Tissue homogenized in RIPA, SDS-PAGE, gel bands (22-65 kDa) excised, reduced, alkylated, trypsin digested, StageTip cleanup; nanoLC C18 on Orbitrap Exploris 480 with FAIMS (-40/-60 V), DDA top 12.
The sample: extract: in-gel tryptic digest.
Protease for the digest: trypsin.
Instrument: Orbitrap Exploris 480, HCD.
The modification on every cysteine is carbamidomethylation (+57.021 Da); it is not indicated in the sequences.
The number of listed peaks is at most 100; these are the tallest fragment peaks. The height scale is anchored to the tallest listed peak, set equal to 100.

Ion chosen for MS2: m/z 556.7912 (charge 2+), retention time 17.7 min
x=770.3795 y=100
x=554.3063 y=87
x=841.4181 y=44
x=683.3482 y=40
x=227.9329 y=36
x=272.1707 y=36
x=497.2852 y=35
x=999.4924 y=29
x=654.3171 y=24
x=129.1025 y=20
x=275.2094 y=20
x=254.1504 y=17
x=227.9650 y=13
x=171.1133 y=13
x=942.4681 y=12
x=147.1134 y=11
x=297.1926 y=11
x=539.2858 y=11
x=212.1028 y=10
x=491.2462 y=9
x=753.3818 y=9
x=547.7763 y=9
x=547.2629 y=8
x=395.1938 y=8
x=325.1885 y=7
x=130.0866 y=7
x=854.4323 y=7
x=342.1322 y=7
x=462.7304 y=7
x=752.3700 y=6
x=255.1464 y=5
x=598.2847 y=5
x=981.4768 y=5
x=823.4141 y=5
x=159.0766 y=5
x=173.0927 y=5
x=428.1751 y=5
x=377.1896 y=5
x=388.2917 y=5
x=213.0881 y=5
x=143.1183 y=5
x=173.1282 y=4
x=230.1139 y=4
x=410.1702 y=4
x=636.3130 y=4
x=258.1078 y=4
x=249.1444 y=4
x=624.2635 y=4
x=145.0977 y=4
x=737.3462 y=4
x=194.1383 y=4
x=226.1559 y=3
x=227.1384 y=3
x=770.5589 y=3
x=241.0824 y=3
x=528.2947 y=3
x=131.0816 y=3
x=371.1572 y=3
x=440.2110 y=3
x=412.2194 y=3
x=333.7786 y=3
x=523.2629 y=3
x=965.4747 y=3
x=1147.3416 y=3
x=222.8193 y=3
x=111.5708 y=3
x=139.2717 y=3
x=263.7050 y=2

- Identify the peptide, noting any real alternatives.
  LGTASEGPGAPR
Estimated confidence: 0.99
Alternative assignments: none close

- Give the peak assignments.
  - y2, 272.1707
- y5, 497.2852
- y6, 554.3063
- y7, 683.3482
- y10, 942.4681
- y11, 999.4924
- b2, 171.1133
- b9, 770.3795
- b10, 841.4181
- y2-NH3, 255.1464
- y9-H2O, 823.4141
- y10-H2O(2+), 462.7304
- y11-H2O, 981.4768
- y11-H2O(2+), 491.2462
- b3-H2O, 254.1504
- b4-H2O, 325.1885
- b5-H2O, 412.2194
- b7-H2O, 598.2847
- b9-H2O, 752.3700
- a2, 143.1183
- precursor-H2O(2+), 547.7763
- int GT-CO, 131.0816
- int TA-CO, 145.0977
- int GT, 159.0766
- int TA, 173.0927
- int GPG, 212.1028
- int GTA, 230.1139
- int SEGP, 371.1572

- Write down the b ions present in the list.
  b2, b9 and b10.